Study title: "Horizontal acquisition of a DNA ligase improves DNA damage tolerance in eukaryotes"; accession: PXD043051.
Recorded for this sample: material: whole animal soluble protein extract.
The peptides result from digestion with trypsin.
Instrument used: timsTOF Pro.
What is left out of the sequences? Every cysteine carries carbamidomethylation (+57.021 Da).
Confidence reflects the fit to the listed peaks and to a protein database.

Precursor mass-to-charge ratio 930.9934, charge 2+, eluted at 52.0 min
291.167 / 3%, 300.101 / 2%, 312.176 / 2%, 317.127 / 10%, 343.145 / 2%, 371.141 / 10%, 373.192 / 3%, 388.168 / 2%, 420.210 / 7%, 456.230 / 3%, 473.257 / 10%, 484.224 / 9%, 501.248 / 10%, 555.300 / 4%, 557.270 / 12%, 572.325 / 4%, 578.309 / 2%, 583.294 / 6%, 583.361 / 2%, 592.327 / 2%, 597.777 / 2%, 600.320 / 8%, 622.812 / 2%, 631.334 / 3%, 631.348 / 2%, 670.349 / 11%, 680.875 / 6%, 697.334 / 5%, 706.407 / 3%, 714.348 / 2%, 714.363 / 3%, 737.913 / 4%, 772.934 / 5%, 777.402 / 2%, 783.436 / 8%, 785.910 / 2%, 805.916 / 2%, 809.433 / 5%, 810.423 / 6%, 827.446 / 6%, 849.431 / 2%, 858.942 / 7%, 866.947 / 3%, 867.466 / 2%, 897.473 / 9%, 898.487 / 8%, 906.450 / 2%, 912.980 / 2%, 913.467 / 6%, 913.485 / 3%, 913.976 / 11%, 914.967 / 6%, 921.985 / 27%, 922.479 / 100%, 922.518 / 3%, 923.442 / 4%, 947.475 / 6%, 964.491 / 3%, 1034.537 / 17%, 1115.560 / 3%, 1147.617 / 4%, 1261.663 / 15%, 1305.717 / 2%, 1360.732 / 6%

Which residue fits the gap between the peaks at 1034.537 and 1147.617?
gap=113.080; residue=leucine or isoleucine (L/I); residue mass=113.084

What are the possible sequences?
QGMALVNIHNILHEGSK
P(correct): 0.99

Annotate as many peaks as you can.
291.167 (y3); 300.101 (b3-NH3); 317.127 (b3); 371.141 (b4-NH3); 373.192 (int GMAL); 388.168 (b4); 420.210 (y4); 473.257 (a5); 484.224 (b5-NH3); 501.248 (b5); 557.270 (y5); 572.325 (a6); 583.294 (b6-NH3); 600.320 (b6); 622.812 (y11-NH3++); 631.334 (y11++); 670.349 (y6); 680.875 (y12++); 697.334 (b7-NH3); 714.363 (b7); 772.934 (y14++); 777.402 (b14-NH3++); 783.436 (y7); 785.910 (b14++); 805.916 (b15-NH3++); 809.433 (b8-H2O); 810.423 (b8-NH3); 827.446 (b8); 849.431 (b16-NH3++); 866.947 (y16++); 897.473 (y8); 921.985 (parent-H2O++); 922.479 (parent-NH3++); 947.475 (b9-NH3); 964.491 (b9); 1034.537 (y9); 1147.617 (y10); 1261.663 (y11); 1360.732 (y12)

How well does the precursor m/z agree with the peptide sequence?
Compared with the calculated m/z (930.9911), the error amounts to +2.5 ppm.